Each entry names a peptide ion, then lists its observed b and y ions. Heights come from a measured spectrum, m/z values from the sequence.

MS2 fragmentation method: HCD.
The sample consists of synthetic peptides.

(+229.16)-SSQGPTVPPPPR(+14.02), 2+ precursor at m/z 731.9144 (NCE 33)
189.135 22 y1
286.187 6 y2
317.202 20 b1
383.240 8 y3
404.234 13 b2
480.293 13 y4
532.293 31 b3
577.346 100 y5
589.314 26 b4
676.414 6 y6
686.367 5 b5
777.462 2 y7
787.415 26 b6
874.515 18 y8
886.483 99 b7
931.536 23 y9
983.536 9 b8
1059.595 7 y10
1146.627 12 y11

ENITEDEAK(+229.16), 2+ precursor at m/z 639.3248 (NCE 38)
244.093 100 b2
357.177 11 b3
376.276 73 y1
447.313 69 y2
458.225 5 b4
576.355 51 y3
691.382 73 y4
820.425 49 y5
921.473 76 y6
1034.557 5 y7

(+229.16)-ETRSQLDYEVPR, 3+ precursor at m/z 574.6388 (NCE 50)
175.119 75 y1
272.172 57 y2
308.684 14 b3 2+
352.200 4 b4 2+
359.213 42 b1
371.240 34 y3
416.230 18 b5 2+
460.260 19 b2
472.772 5 b6 2+
500.283 12 y4
530.285 100 b7 2+
611.817 4 b8 2+
616.362 2 b3
663.346 40 y5
676.338 4 b9 2+
682.352 1 y11 2+
703.394 16 b4
778.373 14 y6
831.452 6 b5
891.457 5 y7
1019.516 2 y8
1059.563 13 b7
1106.548 5 y9
1222.627 1 b8

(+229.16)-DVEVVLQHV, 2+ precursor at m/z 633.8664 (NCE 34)
255.145 100 y2
345.197 8 b1
383.204 5 y3
444.266 6 b2
496.288 4 y4
573.308 26 b3
575.327 11 b8 2+
595.356 1 y5
672.377 42 b4
771.445 51 b5
884.529 28 b6
1012.588 23 b7

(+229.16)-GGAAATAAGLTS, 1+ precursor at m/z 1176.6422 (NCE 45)
207.098 2 y2
287.192 20 b1
344.213 52 b2
415.250 100 b3
486.287 86 b4
557.324 45 b5
658.372 18 b6
729.409 7 b7
800.446 3 b8
857.468 1 b9

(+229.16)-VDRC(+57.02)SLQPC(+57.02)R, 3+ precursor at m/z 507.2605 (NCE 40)
175.119 96 y1
216.605 8 y3 2+
300.687 20 b3 2+
329.239 18 b1
335.150 8 y2
380.702 5 b4 2+
424.218 29 b5 2+
432.202 100 y3
444.266 37 b2
480.760 37 b6 2+
538.758 32 y8 2+
544.790 74 b7 2+
560.261 26 y4
593.316 5 b8 2+
600.367 7 b3
673.345 36 y5
760.377 25 y6
920.408 22 y7
960.513 7 b6
1088.572 4 b7

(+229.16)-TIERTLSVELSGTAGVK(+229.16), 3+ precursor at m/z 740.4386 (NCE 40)
331.218 15 b1
365.226 9 b4 2+
376.276 100 y1
415.750 2 b5 2+
444.302 8 b2
472.292 2 b6 2+
475.344 12 y2
515.808 10 b7 2+
532.366 39 y3
565.343 8 b8 2+
573.345 9 b3
603.403 23 y4
629.864 47 b9 2+
686.406 15 b10 2+
704.450 12 y5
729.446 3 b4
729.922 12 b11 2+
758.433 10 b12 2+
761.472 17 y6
808.956 8 b13 2+
823.986 3 y14 2+
830.493 6 b5
844.475 6 b14 2+
848.504 22 y7
872.986 7 b15 2+
961.588 10 y8
1030.609 7 b7
1090.631 7 y9
1129.678 3 b8
1258.720 13 b9
1276.731 3 y11